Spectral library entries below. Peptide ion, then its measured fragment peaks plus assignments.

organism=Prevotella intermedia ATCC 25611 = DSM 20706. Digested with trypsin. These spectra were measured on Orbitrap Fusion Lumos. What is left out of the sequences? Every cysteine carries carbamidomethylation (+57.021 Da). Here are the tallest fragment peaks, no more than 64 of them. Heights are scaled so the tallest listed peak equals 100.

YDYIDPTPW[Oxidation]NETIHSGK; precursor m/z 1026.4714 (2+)
110.071 4 immonium H
129.102 6 y1-H2O
136.075 100 immonium Y
147.113 4 y1
171.112 8 int. PT-CO
178.241 9
181.097 4 int. PT-H2O
199.107 7 int. PT
204.134 5 y2
213.086 3 int. DP
225.098 6 int. HS
233.092 6
244.093 3 int. NE
249.159 18 int. YI-CO
251.102 20 a2
277.154 8 int. YI
279.097 67 b2
291.166 18 y3
300.133 8 int. PW[Oxidation]
314.134 6 int. DPT
392.181 18 int. DYI
394.124 6
410.215 6 y4-H2O
414.175 6 int. PW[Oxidation]N
428.225 29 y4
442.160 42 b3
477.197 4
507.207 4 int. DYID
509.240 4
527.251 4 a4
541.309 9 y5
543.220 7 int. PW[Oxidation]NE
555.245 4 b4
583.782 4 y10-H2O++
592.787 18 y10++
598.258 3
626.258 7
639.308 3
642.285 4
642.356 8 y6
644.267 5 int. PW[Oxidation]NET
670.271 3 b5
739.339 6
757.349 4 int. PW[Oxidation]NETI
771.397 7 y7
824.357 4
867.422 4
885.442 10 y8
894.408 9
981.443 4
1009.495 5
1051.491 4
1069.505 29 y9-H2O
1087.516 3 y9
1092.513 7
1166.558 15 y10-H2O
1179.539 3
1184.568 45 y10
1285.622 4 y11
1286.609 3
1364.659 13 y12-H2O
1382.667 33 y12
1480.669 5 y13-NH3
1497.696 11 y13
Conf.: 90%